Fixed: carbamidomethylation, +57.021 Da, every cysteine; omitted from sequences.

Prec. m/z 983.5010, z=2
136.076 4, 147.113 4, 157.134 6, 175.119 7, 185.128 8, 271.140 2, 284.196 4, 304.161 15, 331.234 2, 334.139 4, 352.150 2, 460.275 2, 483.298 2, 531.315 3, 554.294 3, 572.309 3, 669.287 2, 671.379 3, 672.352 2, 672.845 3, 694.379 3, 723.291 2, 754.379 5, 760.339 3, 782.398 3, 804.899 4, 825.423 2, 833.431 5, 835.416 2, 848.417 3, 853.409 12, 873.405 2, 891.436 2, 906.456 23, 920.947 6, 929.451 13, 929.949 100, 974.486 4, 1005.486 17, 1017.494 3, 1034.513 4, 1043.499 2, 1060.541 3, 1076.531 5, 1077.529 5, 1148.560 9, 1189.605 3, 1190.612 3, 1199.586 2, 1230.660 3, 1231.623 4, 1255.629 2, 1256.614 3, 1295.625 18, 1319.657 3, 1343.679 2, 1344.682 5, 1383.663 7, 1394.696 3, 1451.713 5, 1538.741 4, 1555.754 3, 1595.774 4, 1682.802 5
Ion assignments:
147.113	y1 +K
331.234	y3 +AI
460.275	y4 +E
531.315	y5 +A
694.379	y6 +Y
906.456	y8 +PD
1034.513	y9 +Q
1148.560	y10 +N
1295.625	y11 +F
1394.696	y12 +V
1451.713	y13 +G
1538.741	y14 +S
1595.774	y15 +G
1682.802	y16 +S
891.436	y17++ +V
185.128	b2 +AI
284.196	b3 +V
572.309	b7
671.379	b8 +V
1060.541	b11 +FNQ
1017.494	y9-NH3
554.294	b7-H2O
157.134	a2
974.486	precursor-H2O++
136.076	immonium Y
Best hit: AIVSGSGVFNQPDYAEAIK (99%)
PTMs: none
Chemical formula: C88H136N22O29
Calculated monoisotopic mass: 1964.9844 Da
Matched intensity: 33%
Bond coverage: 15 of 18
Termini: one end was not made by the enzyme
Order taken from the database: A1-I2, P12-D13, A17-I18

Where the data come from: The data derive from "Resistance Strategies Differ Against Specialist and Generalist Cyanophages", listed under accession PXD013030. Peptides were produced with trypsin as the protease. The mass spectrometer used was Q Exactive, with HCD as the fragmentation method.